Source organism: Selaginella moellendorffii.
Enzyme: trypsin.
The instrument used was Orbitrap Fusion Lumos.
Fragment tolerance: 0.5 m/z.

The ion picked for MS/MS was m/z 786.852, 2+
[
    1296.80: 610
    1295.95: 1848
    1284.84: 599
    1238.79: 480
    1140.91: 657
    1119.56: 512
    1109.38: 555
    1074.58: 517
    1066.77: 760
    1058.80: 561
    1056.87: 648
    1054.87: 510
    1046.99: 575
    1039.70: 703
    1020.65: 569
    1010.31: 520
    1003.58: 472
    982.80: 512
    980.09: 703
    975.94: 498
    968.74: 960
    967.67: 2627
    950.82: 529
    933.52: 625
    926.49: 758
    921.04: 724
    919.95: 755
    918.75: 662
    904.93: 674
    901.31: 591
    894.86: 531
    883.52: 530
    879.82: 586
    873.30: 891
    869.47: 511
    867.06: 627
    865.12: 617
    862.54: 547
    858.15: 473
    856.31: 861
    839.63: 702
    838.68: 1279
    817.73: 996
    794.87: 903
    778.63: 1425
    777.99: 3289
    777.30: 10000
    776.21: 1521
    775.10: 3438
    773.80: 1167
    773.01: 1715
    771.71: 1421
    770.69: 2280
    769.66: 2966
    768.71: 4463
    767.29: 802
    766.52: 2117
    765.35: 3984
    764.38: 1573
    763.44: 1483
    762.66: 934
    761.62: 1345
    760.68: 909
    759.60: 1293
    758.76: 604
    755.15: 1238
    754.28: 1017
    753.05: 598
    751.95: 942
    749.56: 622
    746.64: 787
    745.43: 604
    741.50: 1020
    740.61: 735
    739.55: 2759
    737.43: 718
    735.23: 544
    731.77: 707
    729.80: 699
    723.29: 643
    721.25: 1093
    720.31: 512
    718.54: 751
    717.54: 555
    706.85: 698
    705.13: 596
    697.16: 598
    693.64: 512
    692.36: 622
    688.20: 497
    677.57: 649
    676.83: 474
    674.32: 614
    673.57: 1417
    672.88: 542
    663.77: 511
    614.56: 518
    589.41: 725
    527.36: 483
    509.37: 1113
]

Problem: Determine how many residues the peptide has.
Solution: 15 residues long.

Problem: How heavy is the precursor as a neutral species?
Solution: Applying (m/z − 1.00728) × 2 yields 1571.689 Da.

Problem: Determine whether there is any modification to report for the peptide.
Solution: No modification to report.

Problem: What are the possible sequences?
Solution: NYGGDVEVTEGYGGR, probability 0.99

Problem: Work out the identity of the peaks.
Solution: 509.37 -> y5+, 589.41 -> b6-NH3+, 717.54 -> b7-H2O+, 718.54 -> b7-NH3+, 739.55 -> y7+, 740.61 -> y7+ iso1, 777.99 -> p-H2O++, 838.68 -> y8+, 839.63 -> y8+ iso1, 967.67 -> y9+, 968.74 -> y9+ iso1, 1066.77 -> y10+, 1238.79 -> y12+, 1284.84 -> b12+, 1295.95 -> y13+, 1296.80 -> y13+ iso1

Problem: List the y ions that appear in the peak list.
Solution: y5, y7, y8, y9, y10, y12 and y13.

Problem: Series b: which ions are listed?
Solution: b12.

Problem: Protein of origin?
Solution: Uncharacterized protein (SELMODRAFT_446260, D8SPX1), residues 364 to 378.